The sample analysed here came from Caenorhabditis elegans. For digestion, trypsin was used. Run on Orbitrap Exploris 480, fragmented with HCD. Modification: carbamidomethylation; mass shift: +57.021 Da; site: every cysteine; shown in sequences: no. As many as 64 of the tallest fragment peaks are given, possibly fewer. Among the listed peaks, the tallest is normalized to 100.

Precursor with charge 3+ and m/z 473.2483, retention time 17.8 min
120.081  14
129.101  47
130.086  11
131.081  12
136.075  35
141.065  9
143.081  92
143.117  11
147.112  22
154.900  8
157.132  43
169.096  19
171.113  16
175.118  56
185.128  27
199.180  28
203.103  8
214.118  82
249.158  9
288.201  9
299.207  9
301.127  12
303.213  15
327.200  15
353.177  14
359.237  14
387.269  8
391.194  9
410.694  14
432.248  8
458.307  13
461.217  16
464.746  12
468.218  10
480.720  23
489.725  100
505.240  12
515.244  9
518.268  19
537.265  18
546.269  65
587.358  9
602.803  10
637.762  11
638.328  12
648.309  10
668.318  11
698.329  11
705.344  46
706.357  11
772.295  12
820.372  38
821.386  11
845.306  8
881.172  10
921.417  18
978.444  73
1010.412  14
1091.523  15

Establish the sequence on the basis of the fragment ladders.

Precursor at m/z 473.2483 and 3+, hence neutral mass 1416.723 Da.

Beginning at water plus a proton (19.018), read the y ions from the C-terminus:
y1 175.118: +156.100 = R
y2 303.213: +128.095 = K
y3 432.248: +129.035 = E
y? 705.344: +273.096 = a gap (could be C(+57.02) + L/I, or S + W, in either order)
y? 820.372: +115.028 = D
y? 921.417: +101.045 = T
y? 978.444: +57.027 = G
y? 1091.523: +113.079 = L/I
End of the y ladder to MH+: 326.21 = a gap, left open

b ions read from the N-terminal end; the starting point is a proton (1.007):
b2 143.081: +142.074 = possibly A + A
b3 214.118: +71.037 = A
b4 327.200: +113.082 = L/I

These singly charged ions give only part of the sequence: {142.074}ALLGTD{273.096}EKR. I and L are not distinguished.

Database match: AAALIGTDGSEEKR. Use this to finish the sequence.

142.074 Da is AA, whose residues add up to 142.074.
273.096 Da is GSE, whose residues add up to 273.096.
Total: 1416.721 Da calculated, 1416.723 Da from the precursor.

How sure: confident
Interpreted peaks: 143.081 [b2], 143.117 [internal IG-CO], 157.132 [internal AL-CO], 171.113 [internal IG], 175.118 [y1], 185.128 [internal AL], 214.118 [b3], 299.207 [a4], 303.213 [y2], 327.200 [b4], 353.177 [y6^2], 410.694 [y7^2], 432.248 [y3], 461.217 [y8^2], 480.720 [y9-H2O^2], 489.725 [y9^2], 537.265 [y10-H2O^2], 546.269 [y10^2], 602.803 [y11^2], 638.328 [y12^2], 705.344 [y6], 820.372 [y7], 921.417 [y8], 978.444 [y9], 1091.523 [y10]